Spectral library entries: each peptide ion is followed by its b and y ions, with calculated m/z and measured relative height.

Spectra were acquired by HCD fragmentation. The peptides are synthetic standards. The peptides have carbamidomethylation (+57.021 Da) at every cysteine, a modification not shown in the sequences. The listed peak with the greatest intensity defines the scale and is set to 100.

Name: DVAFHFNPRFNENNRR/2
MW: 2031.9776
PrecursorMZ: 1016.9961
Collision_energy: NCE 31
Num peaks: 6
175.119 100 y1+
331.220 8 y2+
559.306 4 y4+
929.940 23 b15++
959.483 19 y15++
1858.873 4 b15+

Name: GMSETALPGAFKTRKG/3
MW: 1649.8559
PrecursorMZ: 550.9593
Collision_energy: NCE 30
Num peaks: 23
189.069 19 b2+
204.134 2 y2+
276.101 9 b3+
360.235 1 y3+
368.727 2 y6++
404.245 1 y7++
405.144 1 b4+
432.756 2 y8++
461.283 5 y4+
481.283 100 y9++
506.192 2 b5+
537.825 29 y10++
573.343 30 y11++
589.378 4 y5+
623.867 70 y12++
688.388 19 y13++
731.904 73 y14++
736.446 4 y6+
807.484 2 y7+
864.505 5 y8+
961.558 58 y9+
1074.642 3 y10+
1145.679 1 y11+

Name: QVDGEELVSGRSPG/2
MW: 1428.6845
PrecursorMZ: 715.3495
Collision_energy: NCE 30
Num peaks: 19
173.092 28 y2+
228.134 14 b2+
260.124 8 y3+
343.161 14 b3+
416.225 4 y4+
473.247 31 y5+
529.225 6 b5+
560.279 100 y6+
658.268 11 b6+
659.347 73 y7+
771.352 7 b7+
772.431 46 y8+
870.420 4 b8+
901.474 44 y9+
1030.516 13 y10+
1087.538 26 y11+
1170.575 7 b11+
1202.565 23 y12+
1257.607 7 b12+

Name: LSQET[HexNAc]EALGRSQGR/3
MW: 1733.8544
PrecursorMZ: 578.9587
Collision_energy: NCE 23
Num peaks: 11
201.123 40 b2+
329.182 4 b3+
330.680 6 y6++
387.222 4 y7++
422.741 14 y8++
458.225 6 b4+
487.262 18 y9++
639.326 30 y10++
703.847 65 y11++
767.876 100 y12++
811.392 58 y13++

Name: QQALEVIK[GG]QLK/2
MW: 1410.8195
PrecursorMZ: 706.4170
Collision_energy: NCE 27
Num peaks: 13
147.113 43 y1+
257.124 28 b2+
260.197 19 y2+
328.162 16 b3+
388.255 21 y3+
570.288 11 b5+
578.358 16 y9++
630.393 35 y4+
669.357 11 b6+
842.546 68 y6+
971.588 100 y7+
1084.672 37 y8+
1155.710 86 y9+

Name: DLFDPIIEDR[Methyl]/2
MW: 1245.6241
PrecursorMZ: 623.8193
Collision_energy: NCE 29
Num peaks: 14
189.135 6 y1+
229.118 44 b2+
304.162 5 y2+
376.187 8 b3+
378.716 46 y6++
433.204 8 y3+
436.230 4 y7++
491.214 7 b4+
546.288 16 y4+
588.266 1 b5+
659.372 7 y5+
756.425 100 y6+
871.452 40 y7+
1018.520 27 y8+